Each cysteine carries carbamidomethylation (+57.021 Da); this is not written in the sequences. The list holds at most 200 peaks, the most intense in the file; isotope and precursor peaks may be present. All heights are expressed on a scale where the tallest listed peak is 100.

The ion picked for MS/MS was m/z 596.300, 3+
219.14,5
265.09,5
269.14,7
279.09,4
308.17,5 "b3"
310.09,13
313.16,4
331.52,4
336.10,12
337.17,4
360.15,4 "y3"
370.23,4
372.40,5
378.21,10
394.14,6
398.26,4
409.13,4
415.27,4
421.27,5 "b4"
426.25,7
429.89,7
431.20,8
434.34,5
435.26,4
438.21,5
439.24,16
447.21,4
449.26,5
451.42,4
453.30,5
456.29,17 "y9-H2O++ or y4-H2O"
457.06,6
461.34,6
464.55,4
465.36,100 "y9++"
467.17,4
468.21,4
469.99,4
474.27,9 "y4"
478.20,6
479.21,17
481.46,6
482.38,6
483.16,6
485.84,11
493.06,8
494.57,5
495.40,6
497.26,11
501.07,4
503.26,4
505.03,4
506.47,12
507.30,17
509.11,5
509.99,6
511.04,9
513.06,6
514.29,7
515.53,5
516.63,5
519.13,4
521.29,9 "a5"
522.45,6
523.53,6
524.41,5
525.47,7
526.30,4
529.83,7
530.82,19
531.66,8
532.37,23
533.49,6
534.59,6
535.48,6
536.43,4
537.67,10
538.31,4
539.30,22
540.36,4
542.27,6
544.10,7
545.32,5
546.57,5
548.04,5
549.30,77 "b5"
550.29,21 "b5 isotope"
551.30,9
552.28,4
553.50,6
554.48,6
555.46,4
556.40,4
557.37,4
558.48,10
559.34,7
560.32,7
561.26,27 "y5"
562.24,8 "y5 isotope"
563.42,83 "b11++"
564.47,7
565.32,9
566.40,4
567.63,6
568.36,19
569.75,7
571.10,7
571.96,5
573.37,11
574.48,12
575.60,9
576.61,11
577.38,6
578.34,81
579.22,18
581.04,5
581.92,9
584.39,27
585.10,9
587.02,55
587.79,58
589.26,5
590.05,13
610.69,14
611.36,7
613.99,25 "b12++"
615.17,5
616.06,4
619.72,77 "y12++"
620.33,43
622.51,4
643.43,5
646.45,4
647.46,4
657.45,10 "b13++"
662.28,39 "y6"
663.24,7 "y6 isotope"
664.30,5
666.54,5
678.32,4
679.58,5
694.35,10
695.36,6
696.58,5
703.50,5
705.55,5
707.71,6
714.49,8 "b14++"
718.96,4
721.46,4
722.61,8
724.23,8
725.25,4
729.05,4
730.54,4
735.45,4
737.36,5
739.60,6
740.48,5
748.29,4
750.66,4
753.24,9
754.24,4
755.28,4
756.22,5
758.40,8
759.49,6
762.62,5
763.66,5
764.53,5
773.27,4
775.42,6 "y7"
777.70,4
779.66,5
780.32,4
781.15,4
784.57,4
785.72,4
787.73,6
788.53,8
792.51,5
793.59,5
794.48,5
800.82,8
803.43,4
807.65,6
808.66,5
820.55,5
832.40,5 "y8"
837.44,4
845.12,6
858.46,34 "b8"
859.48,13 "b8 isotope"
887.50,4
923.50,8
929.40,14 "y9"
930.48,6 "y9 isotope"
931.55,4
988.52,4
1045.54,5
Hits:
* GHLLQPPDPGLTSNFGH | 0.99
Modified residues: none | Backbone bonds with an ion: 10 of 16 | Peptide ends: one end was not made by the enzyme | Residues whose order the peaks leave open: G1-L3, P6-D8, F15-H17

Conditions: Spectra were recorded on Orbitrap Fusion ETD using CID fragmentation. Fragment tolerance: 0.5 m/z. Source: synthetic peptides.